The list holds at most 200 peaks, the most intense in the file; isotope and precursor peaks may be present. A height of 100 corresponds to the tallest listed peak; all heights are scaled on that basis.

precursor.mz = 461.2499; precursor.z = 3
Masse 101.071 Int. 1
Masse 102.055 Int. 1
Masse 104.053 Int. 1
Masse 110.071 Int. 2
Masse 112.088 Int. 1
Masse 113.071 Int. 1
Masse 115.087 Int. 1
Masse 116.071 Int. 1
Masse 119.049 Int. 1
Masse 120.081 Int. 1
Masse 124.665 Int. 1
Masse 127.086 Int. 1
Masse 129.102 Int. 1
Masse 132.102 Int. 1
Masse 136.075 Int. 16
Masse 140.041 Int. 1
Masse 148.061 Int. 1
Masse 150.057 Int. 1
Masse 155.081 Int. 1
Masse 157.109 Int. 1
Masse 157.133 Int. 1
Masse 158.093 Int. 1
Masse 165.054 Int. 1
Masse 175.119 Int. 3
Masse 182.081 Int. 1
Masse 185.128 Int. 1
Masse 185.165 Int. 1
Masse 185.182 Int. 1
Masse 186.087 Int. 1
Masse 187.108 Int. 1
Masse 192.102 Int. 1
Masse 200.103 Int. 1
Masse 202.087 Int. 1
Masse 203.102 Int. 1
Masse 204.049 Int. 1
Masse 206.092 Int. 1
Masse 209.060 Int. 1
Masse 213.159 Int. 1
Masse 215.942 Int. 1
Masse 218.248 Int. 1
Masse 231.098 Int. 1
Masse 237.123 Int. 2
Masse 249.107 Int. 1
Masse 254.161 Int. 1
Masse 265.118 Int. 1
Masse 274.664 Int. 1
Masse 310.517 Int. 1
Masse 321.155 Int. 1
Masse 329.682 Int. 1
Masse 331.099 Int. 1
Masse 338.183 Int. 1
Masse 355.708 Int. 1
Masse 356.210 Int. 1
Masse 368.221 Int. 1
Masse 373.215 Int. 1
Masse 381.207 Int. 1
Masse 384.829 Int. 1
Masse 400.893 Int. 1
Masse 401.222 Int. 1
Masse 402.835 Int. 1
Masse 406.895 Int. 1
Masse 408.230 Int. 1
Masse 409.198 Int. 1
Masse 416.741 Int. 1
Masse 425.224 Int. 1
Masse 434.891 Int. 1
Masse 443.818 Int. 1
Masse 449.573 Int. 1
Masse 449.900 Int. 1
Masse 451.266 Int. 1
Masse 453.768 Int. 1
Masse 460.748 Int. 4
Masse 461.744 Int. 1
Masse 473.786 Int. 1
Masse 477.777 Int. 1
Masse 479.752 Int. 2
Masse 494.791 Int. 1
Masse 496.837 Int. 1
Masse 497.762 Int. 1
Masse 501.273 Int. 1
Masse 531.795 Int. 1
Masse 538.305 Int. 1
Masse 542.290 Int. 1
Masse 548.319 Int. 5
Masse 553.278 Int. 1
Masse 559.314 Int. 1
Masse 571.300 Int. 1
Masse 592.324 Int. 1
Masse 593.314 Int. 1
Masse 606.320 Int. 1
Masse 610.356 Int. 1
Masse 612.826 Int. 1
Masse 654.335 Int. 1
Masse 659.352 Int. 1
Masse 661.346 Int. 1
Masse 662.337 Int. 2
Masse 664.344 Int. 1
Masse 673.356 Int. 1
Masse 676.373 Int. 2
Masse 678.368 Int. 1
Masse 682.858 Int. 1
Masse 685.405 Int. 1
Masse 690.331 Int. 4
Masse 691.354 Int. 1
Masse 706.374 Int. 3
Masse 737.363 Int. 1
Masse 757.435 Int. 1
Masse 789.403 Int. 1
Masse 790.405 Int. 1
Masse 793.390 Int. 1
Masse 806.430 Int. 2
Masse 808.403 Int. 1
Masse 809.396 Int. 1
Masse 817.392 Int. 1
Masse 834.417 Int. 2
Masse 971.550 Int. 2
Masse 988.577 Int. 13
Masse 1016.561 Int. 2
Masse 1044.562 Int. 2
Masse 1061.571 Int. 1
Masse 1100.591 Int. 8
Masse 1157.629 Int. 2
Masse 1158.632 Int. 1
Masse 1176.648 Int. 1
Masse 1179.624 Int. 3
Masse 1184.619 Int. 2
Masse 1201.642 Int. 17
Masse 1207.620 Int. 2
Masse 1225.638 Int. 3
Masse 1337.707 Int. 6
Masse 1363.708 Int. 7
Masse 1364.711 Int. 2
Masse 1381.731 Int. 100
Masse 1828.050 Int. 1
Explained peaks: 101.071 is Imm-Q, 102.055 is Imm-E, 112.088 is Imm-R-NH3, 136.075 is Imm-Y, 157.109 is y1-H2O, 158.093 is y1-NH3, 175.119 is y1, 237.123 is a2, 265.118 is b2, 274.664 is y4++, 321.155 is y2-NH3, 338.183 is y2, 373.215 is y8+++, 406.895 is y9+++, 408.230 is y6-NH3++, 409.198 is b6-NH3++, 416.741 is y6++, 451.266 is y3, 494.791 is y7++, 548.319 is y4, 559.314 is y8++, 659.352 is y5-NH3, 676.373 is y5, 678.368 is a5, 706.374 is b5, 806.430 is a6, 817.392 is b6-NH3, 834.417 is b6, 971.550 is y7-NH3, 988.577 is y7, 1016.561 is a8, 1044.562 is b8, 1100.591 is y8-NH3, 1179.624 is a9, 1201.642 is y9-NH3, 1207.620 is b9, 1381.731 is p
Suggested sequence: YTERRQPLYR, 0.99
PTMs: none
Molecular formula: C61H96N20O17
Share of listed intensity explained: 73%
Bond coverage: 9 of 9
Measured neutral mass: 1380.728 Da
Order not shown by the fragments: none

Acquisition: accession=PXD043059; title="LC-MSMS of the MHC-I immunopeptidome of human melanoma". The sample was sourced from Homo sapiens. The sample: extract: MHC class I immunoprecipitated peptides. The analysis was done without digesting the sample with a protease. Spectra from orbitrap.